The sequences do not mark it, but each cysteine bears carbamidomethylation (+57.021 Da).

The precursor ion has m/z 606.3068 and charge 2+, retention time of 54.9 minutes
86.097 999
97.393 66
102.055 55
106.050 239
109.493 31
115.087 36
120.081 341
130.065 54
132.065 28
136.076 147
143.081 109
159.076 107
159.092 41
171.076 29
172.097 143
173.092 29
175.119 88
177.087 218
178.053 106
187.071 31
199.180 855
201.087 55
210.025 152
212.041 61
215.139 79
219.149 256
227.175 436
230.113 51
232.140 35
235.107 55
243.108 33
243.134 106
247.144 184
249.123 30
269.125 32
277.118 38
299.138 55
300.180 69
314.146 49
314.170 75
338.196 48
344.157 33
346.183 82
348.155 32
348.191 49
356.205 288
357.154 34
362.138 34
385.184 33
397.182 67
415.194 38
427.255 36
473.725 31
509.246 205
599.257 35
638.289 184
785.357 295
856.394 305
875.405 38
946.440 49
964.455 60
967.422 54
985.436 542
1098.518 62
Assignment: ILEAFEYNGR (0.99)
Elemental formula: C55H82N14O17
Precursor mass error: +0.7 ppm
Protein's organism: Porites lobata
Measured neutral mass: 1210.599 Da
What each peak is:
86.097 999 imm(L/I)
97.393 66 ?
102.055 55 imm(E)
106.050 239 ?
109.493 31 ?
115.087 36 ?
120.081 341 imm(F)
130.065 54 ?
132.065 28 ?
136.076 147 imm(Y)
143.081 109 ?
159.076 107 ?
159.092 41 ?
171.076 29 ?
172.097 143 ?
173.092 29 internal EA-CO
175.119 88 y1
177.087 218 ?
178.053 106 ?
187.071 31 ?
199.180 855 a2
201.087 55 internal EA
210.025 152 ?
212.041 61 ?
215.139 79 internal LE-CO
219.149 256 ?
227.175 436 b2
230.113 51 ?
232.140 35 y2
235.107 55 ?
243.108 33 ?
243.134 106 internal LE
247.144 184 ?
249.123 30 internal FE-CO
269.125 32 ?
277.118 38 internal FE
299.138 55 ?
300.180 69 ?
314.146 49 ?
314.170 75 internal LEA
338.196 48 ?
344.157 33 ?
346.183 82 y3
348.155 32 internal EAF
348.191 49 ?
356.205 288 ?
357.154 34 ?
362.138 34 ?
385.184 33 ?
397.182 67 ?
415.194 38 ?
427.255 36 b4
473.725 31 ?
509.246 205 y4
599.257 35 ?
638.289 184 y5
785.357 295 y6
856.394 305 y7
875.405 38 ?
946.440 49 ?
964.455 60 ?
967.422 54 y8-H2O
985.436 542 y8
1098.518 62 y9

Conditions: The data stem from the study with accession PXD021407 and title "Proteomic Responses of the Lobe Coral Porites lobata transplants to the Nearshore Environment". Biological source: Porites lobata. Sample details: material: coral fragment; extract: host S9 post-mitochondrial protein fraction, tryptic digest. Protein digestion was performed with trypsin. For these measurements the instrument was Q Exactive and fragmentation was done by HCD.